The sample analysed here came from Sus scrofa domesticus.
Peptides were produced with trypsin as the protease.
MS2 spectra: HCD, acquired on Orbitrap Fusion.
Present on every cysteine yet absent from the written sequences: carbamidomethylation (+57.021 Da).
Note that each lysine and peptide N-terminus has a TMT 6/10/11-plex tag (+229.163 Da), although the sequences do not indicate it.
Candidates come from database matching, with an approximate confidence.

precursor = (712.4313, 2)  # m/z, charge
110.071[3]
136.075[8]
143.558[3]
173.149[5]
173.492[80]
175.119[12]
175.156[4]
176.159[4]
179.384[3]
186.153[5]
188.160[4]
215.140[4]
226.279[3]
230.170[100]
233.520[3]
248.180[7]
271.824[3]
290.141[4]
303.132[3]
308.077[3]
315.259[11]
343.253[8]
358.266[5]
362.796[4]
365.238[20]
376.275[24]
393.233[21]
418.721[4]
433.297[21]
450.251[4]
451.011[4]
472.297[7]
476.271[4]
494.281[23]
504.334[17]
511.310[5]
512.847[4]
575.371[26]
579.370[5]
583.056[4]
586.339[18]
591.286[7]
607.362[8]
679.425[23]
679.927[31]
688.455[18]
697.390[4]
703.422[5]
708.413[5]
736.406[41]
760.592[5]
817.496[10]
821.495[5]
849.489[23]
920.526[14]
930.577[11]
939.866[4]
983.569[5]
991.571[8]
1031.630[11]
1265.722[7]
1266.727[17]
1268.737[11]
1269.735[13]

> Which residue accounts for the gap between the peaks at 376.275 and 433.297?
The step is 57.022; glycine (G) has residue mass 57.021 and matches it.

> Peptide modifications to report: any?
No, none to report.

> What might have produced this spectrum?
YTLEIAAGK
Confidence in the match: 99%

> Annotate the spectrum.
136.075 = imm. Y, 215.140 = internal-TL, 230.170 = intact tag, 358.266 = y1-H2O, 365.238 = a1, 376.275 = y1, 393.233 = b1, 433.297 = y2, 476.271 = b2-H2O, 494.281 = b2, 504.334 = y3, 575.371 = y4, 579.370 = a3, 607.362 = b3, 688.455 = y5, 703.422 = precursor-H2O^2+, 708.413 = a4, 736.406 = b4, 817.496 = y6, 821.495 = a5, 849.489 = b5, 920.526 = b6, 930.577 = y7, 991.571 = b7, 1031.630 = y8

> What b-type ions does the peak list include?
b1, b2, b3, b4, b5, b6 and b7.

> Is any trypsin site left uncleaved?
The peptide contains none.

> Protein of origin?
Myomesin-3 (MYOM3, A0A4X1VZ22), residues 1451 to 1459 (other genes whose proteins hold it: 1).

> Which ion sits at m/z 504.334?
That's y3 at m/z 504.334, in other words the last 3 residues (AGK), charge 1+.